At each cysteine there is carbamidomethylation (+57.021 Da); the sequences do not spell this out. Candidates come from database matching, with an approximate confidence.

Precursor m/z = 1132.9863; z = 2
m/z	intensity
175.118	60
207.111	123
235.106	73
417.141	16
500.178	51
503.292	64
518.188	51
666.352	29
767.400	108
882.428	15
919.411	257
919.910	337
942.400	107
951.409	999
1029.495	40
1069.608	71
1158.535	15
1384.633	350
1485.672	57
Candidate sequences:
- AYEPDGM[Oxidation]TPEEFDTYGATVR: 99%
Mods: oxidation on M7
Theoretical neutral mass: 2263.9579 Da
Share of listed intensity explained: 96%
Bond coverage: 11 of 19
Labelled peaks: [(951.41, "y17++"), (1384.63, "y12+"), (919.91, "y17-CH4SO++ isotope"), (919.41, "y17-CH4SO++"), (207.11, "a2+"), (767.40, "y7+"), (942.40, "y17-H2O++"), (235.11, "b2+"), (503.29, "y5+"), (175.12, "y1+"), (1485.67, "y13+"), (518.19, "internal-PDGM[Oxidation]T"), (1029.50, "y9+"), (666.35, "y6+"), (417.14, "internal-PDGM[Oxidation]"), (882.43, "y8+"), (1158.54, "y10+")]

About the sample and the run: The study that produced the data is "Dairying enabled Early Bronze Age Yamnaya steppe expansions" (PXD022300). Sample details: organism: Homo sapiens; material: dental calculus (ancient). enzyme=trypsin. Spectrometer: Q Exactive HF.